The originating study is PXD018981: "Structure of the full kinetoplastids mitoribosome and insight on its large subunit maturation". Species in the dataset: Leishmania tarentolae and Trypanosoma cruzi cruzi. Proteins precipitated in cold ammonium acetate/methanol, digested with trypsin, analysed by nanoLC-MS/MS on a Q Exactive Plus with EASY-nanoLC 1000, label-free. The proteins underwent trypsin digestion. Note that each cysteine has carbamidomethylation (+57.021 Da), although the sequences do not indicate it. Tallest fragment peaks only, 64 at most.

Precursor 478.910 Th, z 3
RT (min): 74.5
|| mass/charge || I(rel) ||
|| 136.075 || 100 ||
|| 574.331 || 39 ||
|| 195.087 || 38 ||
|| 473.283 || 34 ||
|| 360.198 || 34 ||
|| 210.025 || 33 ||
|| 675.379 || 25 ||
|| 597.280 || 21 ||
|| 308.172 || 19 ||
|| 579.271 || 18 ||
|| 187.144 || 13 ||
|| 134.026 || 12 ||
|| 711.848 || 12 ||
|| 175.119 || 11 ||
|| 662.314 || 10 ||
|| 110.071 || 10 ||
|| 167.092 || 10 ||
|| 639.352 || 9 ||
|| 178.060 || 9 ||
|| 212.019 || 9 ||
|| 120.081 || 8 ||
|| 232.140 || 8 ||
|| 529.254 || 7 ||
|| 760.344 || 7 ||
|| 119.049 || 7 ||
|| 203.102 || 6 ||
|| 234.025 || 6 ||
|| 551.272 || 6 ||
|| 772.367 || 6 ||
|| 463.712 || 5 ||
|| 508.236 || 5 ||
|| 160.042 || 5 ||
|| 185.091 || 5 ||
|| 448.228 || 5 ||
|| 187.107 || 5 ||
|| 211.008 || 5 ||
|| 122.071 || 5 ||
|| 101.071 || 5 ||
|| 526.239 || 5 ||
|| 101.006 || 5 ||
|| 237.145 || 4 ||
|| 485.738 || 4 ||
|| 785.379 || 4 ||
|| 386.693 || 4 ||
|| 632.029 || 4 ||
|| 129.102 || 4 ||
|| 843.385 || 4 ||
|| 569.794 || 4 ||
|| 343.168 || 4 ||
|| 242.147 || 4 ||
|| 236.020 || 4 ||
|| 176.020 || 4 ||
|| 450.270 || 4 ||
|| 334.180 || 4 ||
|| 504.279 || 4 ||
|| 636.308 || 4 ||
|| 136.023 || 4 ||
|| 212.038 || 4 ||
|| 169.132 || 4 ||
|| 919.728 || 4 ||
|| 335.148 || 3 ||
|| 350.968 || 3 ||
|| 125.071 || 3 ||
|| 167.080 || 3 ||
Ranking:
* GHIMSAYTTLQGR	confident
Monoisotopic mass: 1433.7085 Da | Explained intensity: 61% | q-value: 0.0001 | Precursor neutral mass: 1433.708 Da
Identified fragments:
ion	m/z
Imm-Y	136.075
y5	574.331
b2	195.087
y4	473.283
y3	360.198
y6	675.379
b6	597.280
b3	308.172
b6-H2O	579.271
y1	175.119
Imm-H	110.071
a2	167.092
y2	232.140
b7	760.344
int. TT	203.102
b5-H2O	508.236
int. TT-H2O	185.091
Imm-Q	101.071
b5	526.239
y4++	237.145
b8-H2O	843.385
y3-NH3	343.168